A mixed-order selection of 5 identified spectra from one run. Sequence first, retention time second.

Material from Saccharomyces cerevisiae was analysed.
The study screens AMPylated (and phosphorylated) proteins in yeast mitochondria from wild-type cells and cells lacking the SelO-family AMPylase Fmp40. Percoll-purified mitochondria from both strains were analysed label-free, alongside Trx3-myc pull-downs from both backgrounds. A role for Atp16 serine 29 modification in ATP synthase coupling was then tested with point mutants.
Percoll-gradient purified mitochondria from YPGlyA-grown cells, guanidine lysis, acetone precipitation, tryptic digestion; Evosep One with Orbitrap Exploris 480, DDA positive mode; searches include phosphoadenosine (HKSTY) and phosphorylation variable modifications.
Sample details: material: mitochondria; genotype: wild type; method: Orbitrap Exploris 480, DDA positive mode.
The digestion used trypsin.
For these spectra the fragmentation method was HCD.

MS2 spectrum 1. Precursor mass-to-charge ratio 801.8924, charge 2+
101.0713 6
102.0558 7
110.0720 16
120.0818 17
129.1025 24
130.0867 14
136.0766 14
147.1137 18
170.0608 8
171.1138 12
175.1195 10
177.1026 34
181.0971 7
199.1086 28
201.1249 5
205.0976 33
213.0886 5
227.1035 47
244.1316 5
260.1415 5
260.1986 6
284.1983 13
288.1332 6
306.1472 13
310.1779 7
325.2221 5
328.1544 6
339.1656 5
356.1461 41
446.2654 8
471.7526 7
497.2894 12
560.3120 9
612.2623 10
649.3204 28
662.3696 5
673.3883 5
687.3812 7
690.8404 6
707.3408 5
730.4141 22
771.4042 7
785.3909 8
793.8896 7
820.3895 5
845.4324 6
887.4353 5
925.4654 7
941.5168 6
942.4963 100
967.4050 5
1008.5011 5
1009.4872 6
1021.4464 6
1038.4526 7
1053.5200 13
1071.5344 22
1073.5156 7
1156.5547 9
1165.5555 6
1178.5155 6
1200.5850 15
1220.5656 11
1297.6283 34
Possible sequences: {"GFTPEEPDGLNN(+0.98)ALK": 0.90, "GFTPEEPDGLN(+0.98)NALK": 0.05}
Positional isomers that this scan does not fully resolve.
Fragment assignments, assuming the first: y1 at 147.1137, y2 at 260.1986, y4 at 446.2654, y5 at 560.3120, y6 at 673.3883, y7 at 730.4141, y8 at 845.4324, y9 at 942.4963, y9²⁺ at 471.7526, y10 at 1071.5344, y11 at 1200.5850, y12 at 1297.6283, y12²⁺ at 649.3204, b2 at 205.0976, b3 at 306.1472, y1-H2O at 129.1025, y1-NH3 at 130.0867, y9-NH3 at 925.4654, y10-H2O at 1053.5200, y13-H2O²⁺ at 690.8404, b3-H2O at 288.1332, a2 at 177.1026, int(GL) at 171.1138, int(TP-H2O) at 181.0971, int(TP) at 199.1086, int(PD) at 213.0886, int(PE) at 227.1035, int(TPE) at 328.1544, int(PEE) at 356.1461, int(PDGLNN(+0.98)) at 612.2623, imm(E) at 102.0558, imm(F) at 120.0818
Retention time: 47.8 min

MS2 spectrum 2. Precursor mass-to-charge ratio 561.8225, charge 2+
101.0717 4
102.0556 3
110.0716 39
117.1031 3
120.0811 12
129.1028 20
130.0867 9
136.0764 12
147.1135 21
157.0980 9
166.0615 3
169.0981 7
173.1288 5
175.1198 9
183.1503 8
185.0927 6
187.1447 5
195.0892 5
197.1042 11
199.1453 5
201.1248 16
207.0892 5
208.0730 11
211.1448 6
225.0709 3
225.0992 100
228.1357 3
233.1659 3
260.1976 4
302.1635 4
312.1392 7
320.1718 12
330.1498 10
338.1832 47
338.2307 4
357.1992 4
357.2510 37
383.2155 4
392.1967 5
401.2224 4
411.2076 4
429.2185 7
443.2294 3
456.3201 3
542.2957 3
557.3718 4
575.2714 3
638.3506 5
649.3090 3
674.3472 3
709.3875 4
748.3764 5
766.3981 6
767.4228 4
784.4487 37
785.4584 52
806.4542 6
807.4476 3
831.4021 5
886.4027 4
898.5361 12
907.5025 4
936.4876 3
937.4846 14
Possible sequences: {"SHLPMTVPIK": 0.99}
Fragment assignments: y1 at 147.1135, y2 at 260.1976, y3 at 357.2510, y4 at 456.3201, y5 at 557.3718, y7 at 785.4584, b2 at 225.0992, b3 at 338.1832, b7 at 766.3981, y1-H2O at 129.1028, y1-NH3 at 130.0867, b2-H2O at 207.0892, b3-H2O at 320.1718, b6-H2O at 649.3090, a2 at 197.1042, int(TV-CO) at 173.1288, int(LP-CO) at 183.1503, int(TV) at 201.1248, int(LP) at 211.1448, int(PMT-H2O) at 312.1392, int(PMT) at 330.1498, int(PMTV) at 429.2185, imm(H) at 110.0716
Retention time: 31.8 min

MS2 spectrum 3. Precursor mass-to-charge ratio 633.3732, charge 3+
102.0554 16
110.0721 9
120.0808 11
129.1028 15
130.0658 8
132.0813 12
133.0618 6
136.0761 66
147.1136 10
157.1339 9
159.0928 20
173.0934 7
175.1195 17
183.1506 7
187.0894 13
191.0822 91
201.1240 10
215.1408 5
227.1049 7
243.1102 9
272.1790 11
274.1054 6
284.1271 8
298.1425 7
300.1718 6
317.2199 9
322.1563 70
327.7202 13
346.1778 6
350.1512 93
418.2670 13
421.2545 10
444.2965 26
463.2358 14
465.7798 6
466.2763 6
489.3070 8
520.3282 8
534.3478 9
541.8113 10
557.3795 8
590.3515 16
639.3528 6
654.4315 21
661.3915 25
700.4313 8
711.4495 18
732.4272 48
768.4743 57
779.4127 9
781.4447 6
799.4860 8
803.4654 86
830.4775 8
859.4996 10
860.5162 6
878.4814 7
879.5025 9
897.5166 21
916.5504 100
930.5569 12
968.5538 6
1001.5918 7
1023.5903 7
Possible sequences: {"LIGHIVPEAAEGGPIGLVR": 0.99}
Fragment assignments: y1 at 175.1195, y4 at 444.2965, y5 at 557.3795, y6 at 654.4315, y6²⁺ at 327.7202, y7 at 711.4495, y8 at 768.4743, y9 at 897.5166, y10 at 968.5538, b4 at 421.2545, b5 at 534.3478, b8 at 859.4996, b9 at 930.5569, b9²⁺ at 465.7798, b10 at 1001.5918, y9-H2O at 879.5025, int(PEA) at 298.1425, imm(E) at 102.0554, imm(H) at 110.0721
Retention time: 54.0 min

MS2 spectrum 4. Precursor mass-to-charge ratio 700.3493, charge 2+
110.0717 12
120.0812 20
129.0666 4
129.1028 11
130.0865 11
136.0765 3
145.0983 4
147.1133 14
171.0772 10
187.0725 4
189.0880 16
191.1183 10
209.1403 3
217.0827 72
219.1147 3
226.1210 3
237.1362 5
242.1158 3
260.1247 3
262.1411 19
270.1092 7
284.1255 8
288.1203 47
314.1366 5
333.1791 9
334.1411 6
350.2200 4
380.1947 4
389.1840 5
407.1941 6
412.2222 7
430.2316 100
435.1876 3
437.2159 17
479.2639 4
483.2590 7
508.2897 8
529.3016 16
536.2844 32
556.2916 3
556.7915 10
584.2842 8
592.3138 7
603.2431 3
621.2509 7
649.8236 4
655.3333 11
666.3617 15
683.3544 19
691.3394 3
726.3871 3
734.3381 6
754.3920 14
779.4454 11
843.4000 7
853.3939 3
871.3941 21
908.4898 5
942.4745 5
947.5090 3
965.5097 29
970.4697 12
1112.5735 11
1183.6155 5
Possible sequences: {"TDAFGEIHVPADK": 0.99}
Fragment assignments: y1 at 147.1133, y2 at 262.1411, y3 at 333.1791, y4 at 430.2316, y5 at 529.3016, y6 at 666.3617, y7 at 779.4454, y8 at 908.4898, y9 at 965.5097, y9²⁺ at 483.2590, y10 at 1112.5735, y10²⁺ at 556.7915, y11 at 1183.6155, y11²⁺ at 592.3138, y12²⁺ at 649.8236, b2 at 217.0827, b3 at 288.1203, b4 at 435.1876, b6 at 621.2509, b7 at 734.3381, b8 at 871.3941, b9 at 970.4697, y1-H2O at 129.1028, y1-NH3 at 130.0865, y4-H2O at 412.2222, y9-H2O at 947.5090, b3-H2O at 270.1092, b6-H2O at 603.2431, b8-H2O at 853.3939, a2 at 189.0880, a3 at 260.1247, a4 at 407.1941, a8 at 843.4000, a9 at 942.4745, precursor-H2O²⁺ at 691.3394, int(DA) at 187.0725, int(AF-CO) at 191.1183, int(HV-CO) at 209.1403, int(AF) at 219.1147, int(HV) at 237.1362, int(PAD) at 284.1255, int(DAF) at 334.1411, int(IHV) at 350.2200, int(EIH) at 380.1947, int(GEIH) at 437.2159, int(EIHV) at 479.2639, imm(H) at 110.0717, imm(F) at 120.0812
Retention time: 39.3 min

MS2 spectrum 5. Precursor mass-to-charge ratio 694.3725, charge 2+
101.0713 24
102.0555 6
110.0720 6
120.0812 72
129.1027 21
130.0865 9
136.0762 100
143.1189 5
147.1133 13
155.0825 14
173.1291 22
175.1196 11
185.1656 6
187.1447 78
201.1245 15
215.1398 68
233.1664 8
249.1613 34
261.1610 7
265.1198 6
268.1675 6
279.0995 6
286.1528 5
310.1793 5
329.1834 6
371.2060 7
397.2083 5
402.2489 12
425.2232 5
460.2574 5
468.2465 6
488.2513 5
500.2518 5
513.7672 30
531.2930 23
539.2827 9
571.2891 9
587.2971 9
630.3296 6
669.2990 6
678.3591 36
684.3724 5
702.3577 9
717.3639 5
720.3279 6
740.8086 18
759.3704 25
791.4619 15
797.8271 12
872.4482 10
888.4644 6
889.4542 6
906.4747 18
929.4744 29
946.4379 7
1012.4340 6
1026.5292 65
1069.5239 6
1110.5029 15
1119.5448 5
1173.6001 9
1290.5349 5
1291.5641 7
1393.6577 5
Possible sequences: {"TLFPGLGYAASYK": 0.99}
Fragment assignments: y1 at 147.1133, y2 at 310.1793, y3 at 397.2083, y4 at 468.2465, y5 at 539.2827, y7 at 759.3704, y8 at 872.4482, y9 at 929.4744, y10 at 1026.5292, y10²⁺ at 513.7672, y11 at 1173.6001, y11²⁺ at 587.2971, b2 at 215.1398, y1-H2O at 129.1027, y1-NH3 at 130.0865, a2 at 187.1447, int(PG) at 155.0825, int(LF-CO) at 233.1664, int(LF) at 261.1610, int(PGL) at 268.1675, int(PGLGY) at 488.2513, imm(F) at 120.0812, imm(Y) at 136.0762
Retention time: 61.4 min